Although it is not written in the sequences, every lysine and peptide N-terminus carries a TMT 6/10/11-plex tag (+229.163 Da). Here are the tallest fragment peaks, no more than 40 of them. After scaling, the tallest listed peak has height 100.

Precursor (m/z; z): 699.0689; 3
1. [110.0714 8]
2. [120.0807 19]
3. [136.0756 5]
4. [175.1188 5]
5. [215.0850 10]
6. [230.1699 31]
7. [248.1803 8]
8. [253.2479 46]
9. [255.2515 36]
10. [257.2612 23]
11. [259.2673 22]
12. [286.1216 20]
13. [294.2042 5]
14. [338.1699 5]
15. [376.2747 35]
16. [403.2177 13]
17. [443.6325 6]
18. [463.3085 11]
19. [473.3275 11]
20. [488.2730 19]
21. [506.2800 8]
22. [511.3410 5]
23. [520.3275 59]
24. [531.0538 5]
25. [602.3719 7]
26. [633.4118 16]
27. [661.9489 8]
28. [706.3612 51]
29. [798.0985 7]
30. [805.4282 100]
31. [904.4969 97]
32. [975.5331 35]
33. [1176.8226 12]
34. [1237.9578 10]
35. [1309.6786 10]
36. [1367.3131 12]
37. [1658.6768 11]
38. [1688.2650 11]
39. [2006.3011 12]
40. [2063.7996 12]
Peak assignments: 805.43: b5; 904.50: b6; 520.33: y3; 706.36: b4; 975.53: b7; 376.27: y1; 230.17: cleaved tag; 120.08: imm(F); 488.27: b2-H2O; 633.41: y4; 463.31: y2; 506.28: b2
Candidate sequences: {"FEAEVVAMTAALLGSK": "99%"}
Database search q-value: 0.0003 | Order not shown by the fragments: F1-E2, A3-E4, M8-L12

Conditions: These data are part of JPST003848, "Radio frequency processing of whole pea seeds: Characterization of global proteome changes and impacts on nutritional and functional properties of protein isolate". This one is from Lathyrus oleraceus subsp. oleraceus. Sample conditions: material: seed protein isolate. Proteolysis: trypsin. Instrument = Q Exactive.